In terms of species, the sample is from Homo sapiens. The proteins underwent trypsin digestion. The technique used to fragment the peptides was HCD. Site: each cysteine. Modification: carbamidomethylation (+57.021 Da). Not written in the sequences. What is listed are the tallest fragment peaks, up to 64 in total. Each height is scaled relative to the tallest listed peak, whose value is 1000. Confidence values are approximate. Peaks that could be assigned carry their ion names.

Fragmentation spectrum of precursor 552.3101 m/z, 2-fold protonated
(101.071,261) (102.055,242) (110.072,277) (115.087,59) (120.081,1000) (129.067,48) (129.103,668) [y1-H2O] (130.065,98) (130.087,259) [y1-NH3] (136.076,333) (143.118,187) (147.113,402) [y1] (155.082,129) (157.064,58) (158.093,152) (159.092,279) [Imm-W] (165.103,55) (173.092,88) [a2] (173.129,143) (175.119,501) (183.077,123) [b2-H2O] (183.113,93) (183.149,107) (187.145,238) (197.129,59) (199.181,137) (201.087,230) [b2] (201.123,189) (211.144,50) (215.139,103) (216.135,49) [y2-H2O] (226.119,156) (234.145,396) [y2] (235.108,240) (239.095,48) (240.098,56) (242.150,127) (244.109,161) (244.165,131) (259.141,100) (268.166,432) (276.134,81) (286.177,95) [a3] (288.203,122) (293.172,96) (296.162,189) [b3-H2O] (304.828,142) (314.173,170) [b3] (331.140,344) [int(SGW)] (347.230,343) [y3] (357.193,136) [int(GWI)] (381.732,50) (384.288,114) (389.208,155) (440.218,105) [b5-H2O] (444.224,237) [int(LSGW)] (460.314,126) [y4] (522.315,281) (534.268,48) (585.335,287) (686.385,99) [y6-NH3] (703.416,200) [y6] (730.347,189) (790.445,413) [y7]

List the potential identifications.
(+42.01)-GTLSGWILSK (prob. 0.99)

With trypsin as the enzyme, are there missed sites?
It has none.

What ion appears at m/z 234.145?
Assignment for m/z 234.145: y2, i.e. the last 2 residues (SK), charge 1+.

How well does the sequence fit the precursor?
The deviation from the calculated m/z of 552.3084 is +3.1 ppm.

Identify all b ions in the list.
b2 and b3.